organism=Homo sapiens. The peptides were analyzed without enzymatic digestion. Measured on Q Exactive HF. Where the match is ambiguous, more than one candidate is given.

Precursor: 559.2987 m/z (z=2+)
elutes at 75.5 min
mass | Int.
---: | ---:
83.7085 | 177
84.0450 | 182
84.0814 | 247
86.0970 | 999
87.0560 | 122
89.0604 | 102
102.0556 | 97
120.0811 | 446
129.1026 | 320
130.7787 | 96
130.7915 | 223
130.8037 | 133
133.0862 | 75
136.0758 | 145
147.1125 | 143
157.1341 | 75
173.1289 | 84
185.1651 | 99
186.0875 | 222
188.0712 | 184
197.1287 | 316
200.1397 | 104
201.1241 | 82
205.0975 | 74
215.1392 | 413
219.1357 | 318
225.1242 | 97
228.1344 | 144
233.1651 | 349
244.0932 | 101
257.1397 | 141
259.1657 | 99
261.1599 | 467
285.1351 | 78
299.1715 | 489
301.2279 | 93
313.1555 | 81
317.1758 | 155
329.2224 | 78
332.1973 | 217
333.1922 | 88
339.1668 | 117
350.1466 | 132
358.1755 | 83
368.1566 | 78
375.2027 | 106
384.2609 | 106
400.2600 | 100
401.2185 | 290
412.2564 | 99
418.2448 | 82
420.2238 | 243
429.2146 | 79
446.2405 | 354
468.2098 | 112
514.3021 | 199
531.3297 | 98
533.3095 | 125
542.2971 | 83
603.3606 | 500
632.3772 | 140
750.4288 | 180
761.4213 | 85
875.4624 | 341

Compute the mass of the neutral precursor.
In daltons, 1116.583, from (m/z − 1.00728) × 2.

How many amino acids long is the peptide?
It has 9 residues.

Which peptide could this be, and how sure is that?
1. EINEVLSWK, 99%

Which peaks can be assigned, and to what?
Imm-E-H2O = 84.05 | Imm-K-NH3 = 84.08 | Imm-L/I = 86.10 | Imm-N = 87.06 | a1 = 102.06 | y1-H2O = 129.10 | y1 = 147.11 | a2 = 215.14 | b2-H2O = 225.12 | y2 = 333.19 | b3-H2O = 339.17 | y3 = 420.22 | b4-H2O = 468.21 | y4 = 533.31 | y5 = 632.38 | y6 = 761.42 | y7 = 875.46

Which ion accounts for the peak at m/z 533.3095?
The peak at m/z 533.3095 belongs to y4, i.e. the last 4 residues (LSWK), charge 1+.

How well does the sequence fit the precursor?
Referenced to the computed m/z of 559.2980, the error is +1.2 ppm.

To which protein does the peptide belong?
MSL complex subunit 3 (MSL3, Q8N5Y2), residues 424 to 432; number of other genes with the same peptide: 1.

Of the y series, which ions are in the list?
y1, y2, y3, y4, y5, y6 and y7.